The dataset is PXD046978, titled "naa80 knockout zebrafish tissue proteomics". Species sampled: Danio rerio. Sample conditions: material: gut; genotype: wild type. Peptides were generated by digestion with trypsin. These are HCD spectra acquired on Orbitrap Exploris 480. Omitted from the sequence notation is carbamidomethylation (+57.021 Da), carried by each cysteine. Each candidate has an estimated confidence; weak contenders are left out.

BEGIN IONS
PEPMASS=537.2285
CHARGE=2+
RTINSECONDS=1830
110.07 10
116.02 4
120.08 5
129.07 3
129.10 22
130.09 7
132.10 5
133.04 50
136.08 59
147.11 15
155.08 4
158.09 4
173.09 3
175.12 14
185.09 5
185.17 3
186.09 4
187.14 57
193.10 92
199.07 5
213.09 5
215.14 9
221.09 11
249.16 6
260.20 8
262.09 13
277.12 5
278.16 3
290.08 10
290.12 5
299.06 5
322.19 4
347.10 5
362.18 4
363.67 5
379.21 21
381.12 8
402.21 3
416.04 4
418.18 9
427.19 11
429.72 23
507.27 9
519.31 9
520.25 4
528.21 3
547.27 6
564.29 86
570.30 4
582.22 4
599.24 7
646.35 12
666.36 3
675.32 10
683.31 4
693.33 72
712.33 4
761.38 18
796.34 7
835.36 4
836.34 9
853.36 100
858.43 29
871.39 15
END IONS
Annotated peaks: y1 = 175.12, y2 = 322.19, y3 = 379.21, y4 = 507.27, y5 = 564.29, y6 = 693.33, y7 = 853.36, y7++ = 427.19, b2 = 221.09, b3 = 381.12, y1-NH3 = 158.09, y3-NH3 = 362.18, y5-NH3 = 547.27, y6-H2O = 675.32, y7-H2O = 835.36, y7-NH3 = 836.34, y7-H2O++ = 418.18, a2 = 193.10, GQ internal = 186.09, CE-CO internal = 262.09, CE internal = 290.08, CEG internal = 347.10, F immonium = 120.08, C(cam) immonium = 133.04, Y immonium = 136.08
Putative IDs:
- GYCEGQGFR: 99%
Calculated monoisotopic mass: 1072.4396 Da
Precursor error: +2.6 ppm
Matched intensity: 64%
Backbone bonds with an ion: 7 of 8
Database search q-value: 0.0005
From protein: Fumarylacetoacetase isoform X1 (fah, A0AC58FY41)
Protein's organism: Danio rerio
Residues whose order the peaks leave open: G1-Y2